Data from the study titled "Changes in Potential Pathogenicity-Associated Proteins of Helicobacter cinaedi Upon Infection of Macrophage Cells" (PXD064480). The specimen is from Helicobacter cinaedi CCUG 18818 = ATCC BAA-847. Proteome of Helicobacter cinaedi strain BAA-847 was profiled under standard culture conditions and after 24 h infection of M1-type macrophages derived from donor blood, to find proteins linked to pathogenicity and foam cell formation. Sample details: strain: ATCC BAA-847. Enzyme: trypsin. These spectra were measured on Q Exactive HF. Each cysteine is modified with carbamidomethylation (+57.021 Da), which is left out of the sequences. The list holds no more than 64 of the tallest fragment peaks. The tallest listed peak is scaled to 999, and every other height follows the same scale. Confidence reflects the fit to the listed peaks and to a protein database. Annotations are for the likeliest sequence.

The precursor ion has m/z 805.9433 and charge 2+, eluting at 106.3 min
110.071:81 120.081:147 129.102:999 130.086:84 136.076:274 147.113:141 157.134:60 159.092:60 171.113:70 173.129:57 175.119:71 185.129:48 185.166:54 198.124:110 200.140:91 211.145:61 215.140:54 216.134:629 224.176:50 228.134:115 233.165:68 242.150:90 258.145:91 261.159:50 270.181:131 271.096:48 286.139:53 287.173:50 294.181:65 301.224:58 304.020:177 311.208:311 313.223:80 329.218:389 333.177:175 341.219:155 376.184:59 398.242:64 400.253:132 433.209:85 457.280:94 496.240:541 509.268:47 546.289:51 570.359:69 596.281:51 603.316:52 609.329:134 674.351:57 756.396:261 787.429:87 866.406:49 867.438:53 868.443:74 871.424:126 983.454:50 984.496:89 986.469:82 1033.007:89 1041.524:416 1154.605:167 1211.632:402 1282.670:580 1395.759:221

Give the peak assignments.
[(147.113, "y1"), (333.177, "y3"), (496.240, "y4"), (609.329, "y5"), (756.396, "y6"), (871.424, "y7"), (984.496, "y8"), (1041.524, "y9"), (1154.605, "y10"), (1211.632, "y11"), (1282.670, "y12"), (1395.759, "y13"), (216.134, "b2"), (329.218, "b3"), (400.253, "b4"), (457.280, "b5"), (570.359, "b6"), (129.102, "y1-H2O"), (130.086, "y1-NH3"), (258.145, "y2-H2O"), (198.124, "b2-H2O"), (311.208, "b3-H2O"), (301.224, "a3"), (157.134, "internal IA-CO"), (171.113, "internal GL"), (185.129, "internal IA"), (228.134, "internal GLG"), (233.165, "internal FI-CO"), (242.150, "internal IAG"), (261.159, "internal FI"), (286.139, "internal GLD"), (313.223, "internal KIA"), (341.219, "internal GLGL"), (376.184, "internal LDF"), (433.209, "internal GLDF"), (120.081, "imm(F)"), (136.076, "imm(Y)")]

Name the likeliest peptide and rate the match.
SKIAGLGLDFIYGEK (confidence 0.99)

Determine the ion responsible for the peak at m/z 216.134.
The ion observed at m/z 216.134 is b2. It represents the first 2 residues (SK), charge 1+.

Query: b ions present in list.
b2, b3, b4, b5 and b6.

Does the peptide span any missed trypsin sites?
Uncut after K2; total 1.